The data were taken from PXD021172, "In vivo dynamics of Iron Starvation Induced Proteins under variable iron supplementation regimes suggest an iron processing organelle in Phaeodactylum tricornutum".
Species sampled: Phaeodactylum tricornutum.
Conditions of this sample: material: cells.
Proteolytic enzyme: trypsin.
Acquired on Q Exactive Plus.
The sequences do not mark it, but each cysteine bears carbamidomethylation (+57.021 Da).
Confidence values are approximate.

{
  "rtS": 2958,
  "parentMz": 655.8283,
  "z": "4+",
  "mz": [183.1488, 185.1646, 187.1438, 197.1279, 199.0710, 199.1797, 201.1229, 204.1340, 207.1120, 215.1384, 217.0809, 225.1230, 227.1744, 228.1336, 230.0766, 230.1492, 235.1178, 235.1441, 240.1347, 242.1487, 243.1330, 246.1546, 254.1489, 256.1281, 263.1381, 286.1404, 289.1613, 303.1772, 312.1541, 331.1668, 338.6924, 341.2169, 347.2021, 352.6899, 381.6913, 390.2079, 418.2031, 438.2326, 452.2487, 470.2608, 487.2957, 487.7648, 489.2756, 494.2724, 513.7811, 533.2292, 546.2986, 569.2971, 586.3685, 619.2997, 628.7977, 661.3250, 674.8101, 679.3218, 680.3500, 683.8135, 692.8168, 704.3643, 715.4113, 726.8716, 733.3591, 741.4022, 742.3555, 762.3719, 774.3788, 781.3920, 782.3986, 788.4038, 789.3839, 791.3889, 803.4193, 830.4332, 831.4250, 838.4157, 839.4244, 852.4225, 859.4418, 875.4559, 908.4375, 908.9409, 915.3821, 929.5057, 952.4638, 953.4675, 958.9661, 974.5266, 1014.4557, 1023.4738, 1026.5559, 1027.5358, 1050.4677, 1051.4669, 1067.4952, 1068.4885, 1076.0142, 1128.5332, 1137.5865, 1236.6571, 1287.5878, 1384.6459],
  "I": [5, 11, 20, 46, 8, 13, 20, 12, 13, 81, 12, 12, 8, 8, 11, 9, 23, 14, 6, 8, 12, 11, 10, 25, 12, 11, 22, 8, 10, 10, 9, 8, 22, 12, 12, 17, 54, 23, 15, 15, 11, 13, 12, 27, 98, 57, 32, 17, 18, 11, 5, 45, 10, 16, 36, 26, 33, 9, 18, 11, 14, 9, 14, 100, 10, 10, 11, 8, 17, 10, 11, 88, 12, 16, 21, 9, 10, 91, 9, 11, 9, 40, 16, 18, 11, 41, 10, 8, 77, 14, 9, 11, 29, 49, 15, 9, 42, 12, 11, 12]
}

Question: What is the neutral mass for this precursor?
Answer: The value is 2619.284 Da, the product of (m/z − 1.00728) and 4.

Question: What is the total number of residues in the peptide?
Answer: 24 residues in total.

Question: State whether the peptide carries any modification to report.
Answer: None to report.

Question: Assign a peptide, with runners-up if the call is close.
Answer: {"PGTITPHTSFESEVYVLTKDEGGR": 0.99}

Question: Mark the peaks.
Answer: 762.3719 (y(7)); 875.4559 (y(8)); 533.2292 (y(5)); 418.2031 (y(4)); 661.3250 (y(6)); 1137.5865 (y(10)); 974.5266 (y(9)); 692.8168 (b(13)^2+); 1067.4952 (y(19)-17^2+); 683.8135 (b(13)-18^2+); 256.1281 (b(3)); 438.2326 (y(8)^2+); 289.1613 (y(3)); 569.2971 (y(10)^2+); 452.2487 (b(5)-18); 470.2608 (b(5)); 1076.0142 (y(19)^2+); 733.3591 (b(14)-18^2+); 742.3555 (b(14)^2+); 487.7648 (y(9)^2+); 1384.6459 (b(13)); 381.6913 (y(7)^2+); 1236.6571 (y(11)); 352.6899 (b(7)^2+); 619.2997 (b(12)-18^2+); 958.9661 (y(17)^2+); 908.9409 (y(16)^2+ isotope); 726.8716 (y(13)^2+); 791.3889 (y(14)^2+); 331.1668 (y(6)^2+); 704.3643 (b(7)); 908.4375 (y(16)^2+); 228.1336 (a(3))

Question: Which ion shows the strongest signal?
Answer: m/z 762.3719: y(7), the last 7 residues (TKDEGGR), charge 1+.

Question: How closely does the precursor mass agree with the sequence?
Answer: Error +0.9 ppm vs. calculated m/z 655.8277.